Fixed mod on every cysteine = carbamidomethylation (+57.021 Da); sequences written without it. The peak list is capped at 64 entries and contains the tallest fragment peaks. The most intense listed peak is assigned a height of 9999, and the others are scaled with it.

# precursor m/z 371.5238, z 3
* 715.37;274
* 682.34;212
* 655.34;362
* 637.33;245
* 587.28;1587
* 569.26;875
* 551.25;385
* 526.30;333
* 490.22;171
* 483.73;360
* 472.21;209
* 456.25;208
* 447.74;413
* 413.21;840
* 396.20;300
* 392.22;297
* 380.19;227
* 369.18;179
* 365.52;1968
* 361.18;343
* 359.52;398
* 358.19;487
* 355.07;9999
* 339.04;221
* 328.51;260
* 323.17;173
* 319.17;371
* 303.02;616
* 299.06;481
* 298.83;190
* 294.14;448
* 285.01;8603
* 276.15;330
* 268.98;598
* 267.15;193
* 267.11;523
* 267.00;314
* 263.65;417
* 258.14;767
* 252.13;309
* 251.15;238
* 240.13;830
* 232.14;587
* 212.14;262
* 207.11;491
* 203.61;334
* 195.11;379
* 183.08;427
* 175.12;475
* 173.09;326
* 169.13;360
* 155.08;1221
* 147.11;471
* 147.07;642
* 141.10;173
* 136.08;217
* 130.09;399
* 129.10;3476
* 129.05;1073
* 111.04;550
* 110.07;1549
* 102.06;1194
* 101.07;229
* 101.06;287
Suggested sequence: EAEKELHEK
Confidence: 99%
PTMs: none
Precursor mass error: -1.2 ppm
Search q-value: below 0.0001
Measured neutral mass: 1111.550 Da
Residues the ladder does not order: A2-E3
Explained peaks:
129.10	y1-H2O
365.52	prec-H2O³⁺
110.07	Imm-H
102.06	a1
569.26	b5-H2O
413.21	y3
258.14	y2-H2O
207.11	y3²⁺
147.11	y1
294.14	b5²⁺
183.08	b2-H2O
263.65	y4²⁺
447.74	y7-H2O²⁺
130.09	y1-NH3
319.17	y5-H2O²⁺
655.34	y5
483.73	b8²⁺
526.30	y4
276.15	y2
173.09	a2
392.22	y6²⁺
328.51	y8³⁺
637.33	y5-H2O
380.19	internal ELH
682.34	b6-H2O

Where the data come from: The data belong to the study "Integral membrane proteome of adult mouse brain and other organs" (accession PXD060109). Sampled organism(s): Mus musculus. The sample was digested using trypsin.